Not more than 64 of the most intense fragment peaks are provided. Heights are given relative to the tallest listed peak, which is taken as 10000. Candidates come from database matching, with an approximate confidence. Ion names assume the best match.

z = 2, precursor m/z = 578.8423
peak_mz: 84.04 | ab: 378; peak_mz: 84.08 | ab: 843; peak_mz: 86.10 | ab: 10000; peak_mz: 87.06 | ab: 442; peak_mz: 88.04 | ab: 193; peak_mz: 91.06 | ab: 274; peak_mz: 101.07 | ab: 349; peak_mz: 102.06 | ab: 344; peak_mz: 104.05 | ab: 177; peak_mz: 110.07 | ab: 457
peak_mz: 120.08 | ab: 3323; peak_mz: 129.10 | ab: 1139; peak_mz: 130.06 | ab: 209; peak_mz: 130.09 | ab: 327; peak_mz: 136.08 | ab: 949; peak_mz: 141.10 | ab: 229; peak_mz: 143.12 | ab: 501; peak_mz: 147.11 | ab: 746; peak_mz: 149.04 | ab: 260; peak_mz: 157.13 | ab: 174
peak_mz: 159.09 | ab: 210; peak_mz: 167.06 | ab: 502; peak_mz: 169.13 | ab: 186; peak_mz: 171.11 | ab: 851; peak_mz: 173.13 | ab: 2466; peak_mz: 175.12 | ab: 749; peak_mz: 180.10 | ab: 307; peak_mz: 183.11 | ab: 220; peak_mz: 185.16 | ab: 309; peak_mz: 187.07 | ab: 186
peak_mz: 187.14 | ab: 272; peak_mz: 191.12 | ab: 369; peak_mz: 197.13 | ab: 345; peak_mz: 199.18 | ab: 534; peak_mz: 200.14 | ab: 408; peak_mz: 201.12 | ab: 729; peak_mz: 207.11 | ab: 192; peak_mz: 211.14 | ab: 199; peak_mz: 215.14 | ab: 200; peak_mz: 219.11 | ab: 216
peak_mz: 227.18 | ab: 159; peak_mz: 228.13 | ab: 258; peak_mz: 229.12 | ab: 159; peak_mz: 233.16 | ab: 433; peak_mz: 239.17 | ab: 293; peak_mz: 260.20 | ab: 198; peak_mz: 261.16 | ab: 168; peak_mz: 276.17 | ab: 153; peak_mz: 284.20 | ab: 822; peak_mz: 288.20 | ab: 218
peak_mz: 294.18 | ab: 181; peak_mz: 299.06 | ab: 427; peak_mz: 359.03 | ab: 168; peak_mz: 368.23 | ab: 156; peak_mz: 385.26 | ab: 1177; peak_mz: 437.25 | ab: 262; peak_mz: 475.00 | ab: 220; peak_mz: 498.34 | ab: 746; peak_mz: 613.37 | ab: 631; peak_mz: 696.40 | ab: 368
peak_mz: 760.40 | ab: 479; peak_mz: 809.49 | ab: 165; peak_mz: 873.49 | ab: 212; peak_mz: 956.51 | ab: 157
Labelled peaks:
- imm. L/I, 86.10
- imm. D, 88.04
- imm. M, 104.05
- a2, 143.12
- b2, 171.11
- y1, 175.12
- int LL-CO, 199.18
- int DI-CO, 201.12
- int IP, 211.14
- int LL, 227.18
- int DI, 229.12
- b3, 284.20
- y2, 288.20
- y3-NH3, 368.23
- y3, 385.26
- y7 2+, 437.25
- y4, 498.34
- y5, 613.37
- y6-CH4SO, 696.40
- y6, 760.40
- y7-CH4SO, 809.49
- y7, 873.49
Sequence: IGLLM[Oxidation]DIPLR, probability 0.99
Modifications: oxidation on M5
Calculated mass: 1155.6686 Da
Mass error: +1.3 ppm
Explained intensity: 50%
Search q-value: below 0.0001
Neutral mass: 1155.670 Da

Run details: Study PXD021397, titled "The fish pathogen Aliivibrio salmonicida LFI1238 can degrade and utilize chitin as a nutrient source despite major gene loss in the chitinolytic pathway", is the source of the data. Taxon: Aliivibrio salmonicida LFI1238. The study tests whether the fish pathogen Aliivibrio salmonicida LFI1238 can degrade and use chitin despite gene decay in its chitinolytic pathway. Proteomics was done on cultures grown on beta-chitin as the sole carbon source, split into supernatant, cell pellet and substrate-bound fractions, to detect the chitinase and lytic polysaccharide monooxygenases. Experimental condition: strain: LFI1238; medium: minimal medium with 1% beta-chitin as sole carbon source; time: mid-exponential phase. Enzyme: trypsin. The instrument in this experiment was Q Exactive; ions were fragmented by HCD.